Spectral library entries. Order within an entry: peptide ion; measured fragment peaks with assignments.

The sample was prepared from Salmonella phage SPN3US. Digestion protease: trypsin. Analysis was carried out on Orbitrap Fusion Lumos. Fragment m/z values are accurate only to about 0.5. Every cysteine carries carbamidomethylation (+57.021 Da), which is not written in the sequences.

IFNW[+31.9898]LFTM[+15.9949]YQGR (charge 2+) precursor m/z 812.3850
120.1 57 immonium F
130.1 20
136.2 35 immonium Y
147.1 20
159.1 39
173.3 20
175.2 20 y1
185.2 18
187.2 30
199.1 22
226.3 24
232.2 41 y2
233.2 96 a2
244.2 21 b2-17
256.2 35
261.3 41 b2
262.2 29
279.1 20
284.1 77
304.2 20
331.2 18
333.2 34
342.2 21 y3-18
360.1 57 y3
375.2 24 b3
392.3 27
404.4 23
413.2 26
445.2 22
446.3 27
456.4 25
480.2 31
523.3 45 y4
529.1 23
539.3 20
565.3 30 a4
576.3 24 b4-17
593.3 56 b4
606.4 18
622.2 46
670.3 39 y5
678.3 34
679.3 18
697.2 19
698.6 18
699.5 23
703.5 28
706.2 20 b5
707.3 35
721.3 24
748.5 19
755.6 19
771.4 86 y6
791.5 18
794.4 42
801.0 27
803.6 36 precursor-18^2
854.4 49
877.5 22
918.4 100 y7
919.3 20 y7 13C
967.5 24
1031.5 40 y8
1363.5 21 y10
Match confidence: 0.90